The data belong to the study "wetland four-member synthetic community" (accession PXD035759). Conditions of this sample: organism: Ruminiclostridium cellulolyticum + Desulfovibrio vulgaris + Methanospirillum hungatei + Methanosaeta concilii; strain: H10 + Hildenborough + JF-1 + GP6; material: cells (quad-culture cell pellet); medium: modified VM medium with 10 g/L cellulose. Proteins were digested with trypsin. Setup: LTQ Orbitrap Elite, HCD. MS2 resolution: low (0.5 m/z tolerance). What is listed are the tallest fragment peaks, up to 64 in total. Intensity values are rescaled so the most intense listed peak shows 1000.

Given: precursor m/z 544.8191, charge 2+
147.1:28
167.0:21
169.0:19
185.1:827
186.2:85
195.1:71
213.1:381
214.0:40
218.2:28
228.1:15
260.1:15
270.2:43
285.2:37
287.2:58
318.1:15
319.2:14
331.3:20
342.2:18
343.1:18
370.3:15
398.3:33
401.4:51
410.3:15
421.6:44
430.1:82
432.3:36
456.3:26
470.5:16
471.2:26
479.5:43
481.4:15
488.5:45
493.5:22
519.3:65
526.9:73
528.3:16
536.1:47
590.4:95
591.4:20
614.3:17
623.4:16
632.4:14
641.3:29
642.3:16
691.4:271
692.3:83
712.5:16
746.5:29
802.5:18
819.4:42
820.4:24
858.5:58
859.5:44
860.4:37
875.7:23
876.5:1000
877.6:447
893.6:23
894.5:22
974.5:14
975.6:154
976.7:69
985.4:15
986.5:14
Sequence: IVGQTASTIAK (99%)
Mods: none | From protein: Aldehyde-alcohol dehydrogenase (Ccel_3198, B8I0G2) | Residues: 299-309 | Measured neutral mass: 1087.624 Da | Order not fixed by the main ion series: T8-I9
Assignments:
147.1 y1
185.1 a2
195.1 b2-H2O
213.1 b2
218.2 y2
270.2 b3
398.3 b4
432.3 y4
519.3 y5
590.4 y6
591.4 y6 iso1
691.4 y7
692.3 y7 iso1
819.4 y8
820.4 y8 iso1
858.5 y9-H2O
876.5 y9
877.6 y9 iso1
975.6 y10
976.7 y10 iso1